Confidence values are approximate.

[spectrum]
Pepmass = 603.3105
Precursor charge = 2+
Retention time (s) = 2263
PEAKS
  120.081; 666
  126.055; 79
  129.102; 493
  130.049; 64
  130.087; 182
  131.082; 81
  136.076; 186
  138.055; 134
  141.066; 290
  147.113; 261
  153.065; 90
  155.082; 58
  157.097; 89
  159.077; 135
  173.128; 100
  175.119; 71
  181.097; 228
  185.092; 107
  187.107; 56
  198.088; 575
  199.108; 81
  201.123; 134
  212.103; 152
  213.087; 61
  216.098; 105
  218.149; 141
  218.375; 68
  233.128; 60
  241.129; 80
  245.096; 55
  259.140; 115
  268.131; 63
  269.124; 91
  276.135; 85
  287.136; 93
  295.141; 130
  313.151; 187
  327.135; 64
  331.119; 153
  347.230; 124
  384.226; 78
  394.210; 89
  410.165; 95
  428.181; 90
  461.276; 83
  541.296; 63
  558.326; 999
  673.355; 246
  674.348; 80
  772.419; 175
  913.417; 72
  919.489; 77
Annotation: y5 (558.326), imm F (120.081), b3-H2O (198.088), y1-H2O (129.102), b2-H2O (141.066), y1 (147.113), y6 (673.355), internal PNT (313.151), y1-NH3 (130.087), y7 (772.419), internal PN (212.103), b2 (159.077), internal TV (201.123), internal PNT-H2O (295.141), y3 (347.230), a4 (259.140), internal DP-CO (185.092), b3 (216.098), internal TV-CO (173.128), b4 (287.136), b4-H2O (269.124), internal DPNT (428.181), internal GAF (276.135), y4 (461.276), a2 (131.082), y8 (919.489), y5-NH3 (541.296), internal DP (213.087)
Interpretation: GTGAFVDPNTVK (99%)
Elemental formula: C53H84N14O18
Calculated monoisotopic mass: 1204.6088 Da
Error: -2.0 ppm
Share of listed intensity explained: 73%
Bond coverage: 9 of 11
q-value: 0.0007

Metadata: Conditions of this sample: material: conidial surface peptides (trypsin shaving); medium: potato dextrose agar. For digestion, trypsin was used. Spectra were acquired on Q Exactive HF.